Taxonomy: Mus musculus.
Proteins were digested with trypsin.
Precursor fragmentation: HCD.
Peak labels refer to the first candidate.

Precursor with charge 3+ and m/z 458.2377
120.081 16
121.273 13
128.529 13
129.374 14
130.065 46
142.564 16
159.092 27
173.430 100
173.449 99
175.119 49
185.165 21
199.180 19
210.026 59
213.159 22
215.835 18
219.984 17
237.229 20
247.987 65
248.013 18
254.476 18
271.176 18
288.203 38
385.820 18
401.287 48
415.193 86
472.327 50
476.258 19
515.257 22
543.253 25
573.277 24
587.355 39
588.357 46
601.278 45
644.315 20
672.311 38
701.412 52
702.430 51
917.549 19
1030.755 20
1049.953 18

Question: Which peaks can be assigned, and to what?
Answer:
159.092: imm. W
175.119: y1
271.176: y2-NH3
288.203: y2
401.287: y3
415.193: b3
472.327: y4
543.253: b9++
573.277: a4
587.355: y5
601.278: b4
644.315: a5
672.311: b5

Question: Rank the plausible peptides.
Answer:
1. REEWANDALLR - 99%

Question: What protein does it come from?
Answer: Ecto-ADP-ribosyltransferase 3 (Art3, Q8R2G4), residues 57 to 67.

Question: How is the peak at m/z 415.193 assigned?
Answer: The signal at m/z 415.193 corresponds to b3, namely the first 3 residues (REE), charge 1+.